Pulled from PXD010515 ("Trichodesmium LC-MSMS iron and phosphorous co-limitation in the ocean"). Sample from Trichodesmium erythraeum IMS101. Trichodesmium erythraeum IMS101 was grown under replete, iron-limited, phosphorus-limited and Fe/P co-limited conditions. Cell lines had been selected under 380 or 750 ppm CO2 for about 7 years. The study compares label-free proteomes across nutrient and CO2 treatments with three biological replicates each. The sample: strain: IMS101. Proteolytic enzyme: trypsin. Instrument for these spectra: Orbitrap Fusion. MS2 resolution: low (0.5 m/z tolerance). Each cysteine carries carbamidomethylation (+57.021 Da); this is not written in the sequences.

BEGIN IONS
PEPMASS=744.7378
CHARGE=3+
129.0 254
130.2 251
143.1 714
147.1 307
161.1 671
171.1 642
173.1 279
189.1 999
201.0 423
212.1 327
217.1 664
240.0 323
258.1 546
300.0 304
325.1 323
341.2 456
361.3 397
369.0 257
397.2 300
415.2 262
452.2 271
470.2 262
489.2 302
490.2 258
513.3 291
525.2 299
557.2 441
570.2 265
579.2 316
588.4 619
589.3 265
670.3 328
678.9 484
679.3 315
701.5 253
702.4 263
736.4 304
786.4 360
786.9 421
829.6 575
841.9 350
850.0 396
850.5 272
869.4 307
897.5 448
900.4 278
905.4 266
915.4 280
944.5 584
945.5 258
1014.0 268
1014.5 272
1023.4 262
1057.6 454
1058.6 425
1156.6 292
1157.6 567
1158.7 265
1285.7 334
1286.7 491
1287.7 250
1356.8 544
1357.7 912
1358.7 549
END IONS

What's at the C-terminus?
The residue is lysine (K).

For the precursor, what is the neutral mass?
Neutral mass: 2231.192 Da; formula: (m/z − 1.00728) × 3.

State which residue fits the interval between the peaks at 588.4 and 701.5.
The spacing comes out at 113.1. That corresponds to leucine or isoleucine (L/I), residue mass 113.1.

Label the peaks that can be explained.
y1 +K at 147.1, y3 +TL at 361.3, y4 +Q at 489.2, y5 +V at 588.4, y6 +L at 701.5, y7 +K at 829.6, y7^2 at 415.2, y8 +D at 944.5, y9 +L at 1057.6, y10 +V at 1156.6, y11 +E at 1285.7, y12 +A at 1356.8, y12^2 at 678.9, y14^2 +TI at 786.4, y15^2 +Q at 850.0, b2 +ST at 189.1, b13^2 at 702.4, y16-H2O^2 at 905.4, b2-H2O at 171.1, b3-H2O at 258.1, a2 at 161.1, y10^2 or b11-H2O^2 at 579.2, y18-NH3^2 or y18-H2O^2 at 1014.0, y5 M+1 at 589.3, y8 M+1 at 945.5

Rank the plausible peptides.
{"STSEEQTIAEVLDKLVQTLK": 0.99}